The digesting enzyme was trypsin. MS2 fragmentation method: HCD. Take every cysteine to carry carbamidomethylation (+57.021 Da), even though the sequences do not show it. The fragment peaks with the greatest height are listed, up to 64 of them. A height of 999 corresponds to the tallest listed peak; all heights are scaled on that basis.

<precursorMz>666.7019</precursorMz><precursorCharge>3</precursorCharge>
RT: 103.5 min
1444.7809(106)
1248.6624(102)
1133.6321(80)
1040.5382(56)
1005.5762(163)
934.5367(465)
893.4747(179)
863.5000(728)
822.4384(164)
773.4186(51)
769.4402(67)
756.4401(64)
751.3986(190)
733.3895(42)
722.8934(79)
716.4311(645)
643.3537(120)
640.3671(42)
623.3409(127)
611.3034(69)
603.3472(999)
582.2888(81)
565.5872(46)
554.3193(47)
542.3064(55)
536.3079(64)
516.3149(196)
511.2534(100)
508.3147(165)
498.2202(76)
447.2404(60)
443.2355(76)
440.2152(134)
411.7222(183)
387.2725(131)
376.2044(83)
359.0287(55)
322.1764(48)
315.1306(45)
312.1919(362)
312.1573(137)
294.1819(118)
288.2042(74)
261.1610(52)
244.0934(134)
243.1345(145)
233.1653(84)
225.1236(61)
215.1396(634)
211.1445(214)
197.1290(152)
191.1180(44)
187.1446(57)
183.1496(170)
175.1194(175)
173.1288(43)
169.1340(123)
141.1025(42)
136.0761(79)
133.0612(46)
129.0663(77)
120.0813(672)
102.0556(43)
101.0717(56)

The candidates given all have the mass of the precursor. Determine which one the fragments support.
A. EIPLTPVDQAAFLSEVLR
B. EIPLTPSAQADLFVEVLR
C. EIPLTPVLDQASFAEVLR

Option A. The b and y ions that match come to 16 for A, 9 for B and 11 for C.

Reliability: 0.99
Peak labels: 603.3472 (y5), 863.5000 (y7), 120.0813 (F immonium), 716.4311 (y6), 215.1396 (a2), 934.5367 (y8), 312.1919 (a3), 211.1445 (int. IP), 516.3149 (y4), 175.1194 (y1), 183.1496 (int. IP-CO), 508.3147 (int. PLTPV), 1005.5762 (y9), 197.1290 (int. PV), 243.1345 (b2), 312.1573 (int. PVD), 440.2152 (int. PVDQ), 244.0934 (int. DQ), 387.2725 (y3), 623.3409 (int. PLTPVD), 169.1340 (int. PV-CO), 1444.7809 (y13), 1248.6624 (y11), 511.2534 (int. PVDQA), 233.1653 (int. FL-CO), 582.2888 (int. PVDQAA), 1133.6321 (y10), 722.8934 (y13(2+)), 288.2042 (y2), 536.3079 (b5-H2O), 225.1236 (b2-H2O), 101.0717 (Q immonium), 261.1610 (int. FL), 773.4186 (y14(2+)), 322.1764 (b3-H2O), 554.3193 (b5), 315.1306 (int. DQA), 102.0556 (a1)